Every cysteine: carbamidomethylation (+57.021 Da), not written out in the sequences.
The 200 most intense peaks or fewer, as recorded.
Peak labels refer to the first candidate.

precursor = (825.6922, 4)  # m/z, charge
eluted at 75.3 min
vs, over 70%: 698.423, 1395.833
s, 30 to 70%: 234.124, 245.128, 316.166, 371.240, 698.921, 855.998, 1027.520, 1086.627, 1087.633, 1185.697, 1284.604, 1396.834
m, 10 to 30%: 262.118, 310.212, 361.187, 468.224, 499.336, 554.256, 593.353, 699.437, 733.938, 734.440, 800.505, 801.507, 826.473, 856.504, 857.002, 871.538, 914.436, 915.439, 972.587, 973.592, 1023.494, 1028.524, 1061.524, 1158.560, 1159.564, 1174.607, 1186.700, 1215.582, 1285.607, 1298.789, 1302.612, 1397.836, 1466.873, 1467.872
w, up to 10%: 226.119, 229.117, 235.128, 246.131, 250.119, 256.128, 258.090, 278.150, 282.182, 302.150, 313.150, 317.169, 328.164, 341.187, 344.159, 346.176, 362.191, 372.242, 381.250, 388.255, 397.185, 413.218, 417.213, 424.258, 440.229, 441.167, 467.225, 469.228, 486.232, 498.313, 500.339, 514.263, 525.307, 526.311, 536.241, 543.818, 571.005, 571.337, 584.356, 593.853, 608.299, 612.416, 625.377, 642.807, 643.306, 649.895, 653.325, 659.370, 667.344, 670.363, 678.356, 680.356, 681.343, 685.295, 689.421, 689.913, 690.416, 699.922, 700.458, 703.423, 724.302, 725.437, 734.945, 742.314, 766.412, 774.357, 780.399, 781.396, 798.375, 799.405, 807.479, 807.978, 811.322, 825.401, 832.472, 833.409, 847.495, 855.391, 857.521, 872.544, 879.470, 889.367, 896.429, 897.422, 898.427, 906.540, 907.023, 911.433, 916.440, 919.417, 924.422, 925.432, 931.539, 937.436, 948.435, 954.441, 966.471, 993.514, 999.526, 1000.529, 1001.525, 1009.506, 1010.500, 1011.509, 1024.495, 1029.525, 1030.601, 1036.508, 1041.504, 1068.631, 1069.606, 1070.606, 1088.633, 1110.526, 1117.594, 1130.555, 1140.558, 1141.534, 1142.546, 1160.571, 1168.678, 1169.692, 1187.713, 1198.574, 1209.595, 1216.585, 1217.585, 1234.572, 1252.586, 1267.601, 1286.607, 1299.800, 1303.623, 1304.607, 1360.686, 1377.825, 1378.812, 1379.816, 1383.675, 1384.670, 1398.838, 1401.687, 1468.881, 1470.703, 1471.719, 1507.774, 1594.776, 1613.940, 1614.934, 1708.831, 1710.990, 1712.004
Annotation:
* 371.24 = y3+
* 499.34 = y4+
* 612.42 = y5+
* 800.51 = y7+
* 871.54 = y8+
* 972.59 = y9+
* 1086.63 = y10+
* 543.82 = y10++
* 1185.70 = y11+
* 593.35 = y11++
* 1298.79 = y12+
* 649.90 = y12++
* 1395.83 = y13+
* 698.42 = y13++
* 1466.87 = y14+
* 733.94 = y14++
* 1613.94 = y15+
* 807.48 = y15++
* 1710.99 = y16+
* 856.00 = y16++
* 571.01 = y16+++
* 262.12 = b2+
* 361.19 = b3+
* 799.41 = b7+
* 914.44 = b8+
* 1027.52 = b9+
* 514.26 = b9++
* 1158.56 = b10+
* 1215.58 = b11+
* 608.30 = b11++
* 1302.61 = b12+
* 1401.69 = b13+
* 1069.61 = y10-NH3+
* 1168.68 = y11-NH3+
* 1377.83 = y13-H2O+
* 1378.81 = y13-NH3+
* 689.42 = y13-H2O++
* 689.91 = y13-NH3++
* 344.16 = b3-NH3+
* 680.36 = b6-H2O+
* 896.43 = b8-H2O+
* 1009.51 = b9-H2O+
* 1010.50 = b9-NH3+
* 1140.56 = b10-H2O+
* 1141.53 = b10-NH3+
* 1284.60 = b12-H2O+
* 642.81 = b12-H2O++
* 1383.68 = b13-H2O+
* 1470.70 = b14-H2O+
* 234.12 = a2+
* 999.53 = a9+
* 229.12 = internal DL
* 245.13 = internal PF
* 282.18 = internal API
* 310.21 = internal PIV
* 316.17 = internal PFA
* 328.16 = internal TPF-H2O
* 346.18 = internal TPF
* 381.25 = internal APIV
* 413.22 = internal PFAP
* 417.21 = internal TPFA
* 424.26 = internal PIVN
* 467.23 = internal HTDL
* 525.31 = internal PIVNT
* 235.13 = a2+ isotope
* 246.13 = internal PF isotope
* 317.17 = internal PFA isotope
* 362.19 = b3+ isotope
* 372.24 = y3+ isotope
* 500.34 = y4+ isotope
* 571.34 = y16+++ isotope
* 593.85 = y11++ isotope
* 643.31 = b12-H2O++ isotope
* 690.42 = y13-NH3++ isotope
* 698.92 = y13++ isotope
* 734.44 = y14++ isotope
* 734.95 = y14++ 2nd isotope
* 801.51 = y7+ isotope
* 807.98 = y15++ isotope
* 856.50 = y16++ isotope
* 857.00 = y16++ 2nd isotope
* 872.54 = y8+ isotope
* 915.44 = b8+ isotope
* 916.44 = b8+ 2nd isotope
* 973.59 = y9+ isotope
* 1000.53 = a9+ isotope
* 1001.53 = a9+ 2nd isotope
* 1011.51 = b9-NH3+ isotope
* 1028.52 = b9+ isotope
* 1029.53 = b9+ 2nd isotope
* 1070.61 = y10-NH3+ isotope
* 1087.63 = y10+ isotope
* 1088.63 = y10+ 2nd isotope
* 1142.55 = b10-NH3+ isotope
* 1159.56 = b10+ isotope
* 1160.57 = b10+ 2nd isotope
* 1169.69 = y11-NH3+ isotope
* 1186.70 = y11+ isotope
* 1187.71 = y11+ 2nd isotope
* 1216.59 = b11+ isotope
* 1217.59 = b11+ 2nd isotope
* 1285.61 = b12-H2O+ isotope
* 1286.61 = b12-H2O+ 2nd isotope
* 1299.80 = y12+ isotope
* 1303.62 = b12+ isotope
* 1379.82 = y13-NH3+ isotope
* 1384.67 = b13-H2O+ isotope
* 1396.83 = y13+ isotope
* 1397.84 = y13+ 2nd isotope
* 1398.84 = y13+ 3rd isotope
* 1467.87 = y14+ isotope
* 1468.88 = y14+ 2nd isotope
* 1471.72 = b14-H2O+ isotope
* 1614.93 = y15+ isotope
* 1712.00 = y16+ isotope
ID: NFVLSHTDLMGSVSTPFAPIVNTATSLKPVR (99%)
Modifications: none; Elemental formula: C148H239N39O44S; Calculated monoisotopic mass: 3298.7384 Da; Precursor mass error: +0.4 ppm; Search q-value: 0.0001; Protein match: Anaerobic glycerol-3-phosphate dehydrogenase subunit C (glpC, P0A997); Protein positions: 92-122; Species: Escherichia coli

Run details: The specimen is from Escherichia coli. Digestion protease: trypsin. The spectra come from Q Exactive, and fragmentation was by HCD.